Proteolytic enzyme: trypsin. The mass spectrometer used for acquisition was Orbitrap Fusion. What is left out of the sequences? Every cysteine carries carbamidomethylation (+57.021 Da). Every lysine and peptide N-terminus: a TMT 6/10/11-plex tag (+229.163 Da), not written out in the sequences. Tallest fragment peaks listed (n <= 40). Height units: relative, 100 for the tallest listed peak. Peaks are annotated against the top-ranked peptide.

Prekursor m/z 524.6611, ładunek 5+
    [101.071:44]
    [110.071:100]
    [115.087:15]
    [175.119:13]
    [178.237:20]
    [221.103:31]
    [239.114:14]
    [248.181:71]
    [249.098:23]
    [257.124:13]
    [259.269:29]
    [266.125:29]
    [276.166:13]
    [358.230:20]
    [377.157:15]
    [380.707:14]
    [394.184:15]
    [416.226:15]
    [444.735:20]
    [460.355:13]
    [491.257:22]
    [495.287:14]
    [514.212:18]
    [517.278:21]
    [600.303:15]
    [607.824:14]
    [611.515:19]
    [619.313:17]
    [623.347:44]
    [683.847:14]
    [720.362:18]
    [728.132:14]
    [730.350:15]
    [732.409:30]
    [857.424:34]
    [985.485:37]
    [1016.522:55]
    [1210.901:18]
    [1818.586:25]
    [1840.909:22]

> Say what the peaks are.
101.071 -> Imm-Q; 110.071 -> Imm-H; 175.119 -> y1; 221.103 -> int HT-H2O; 239.114 -> int HT; 257.124 -> int QQ; 266.125 -> int HQ; 276.166 -> y2; 358.230 -> b1; 380.707 -> b4²⁺; 394.184 -> int QHQ; 416.226 -> b5²⁺; 444.735 -> b6²⁺; 491.257 -> y4; 495.287 -> b2; 619.313 -> y5; 623.347 -> b3; 720.362 -> y6; 857.424 -> y7; 985.485 -> y8; 1016.522 -> b7

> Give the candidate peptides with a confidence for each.
QHQHAGQQQPQHQHTQSQTR
Match confidence: near certain

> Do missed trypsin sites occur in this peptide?
No site was missed.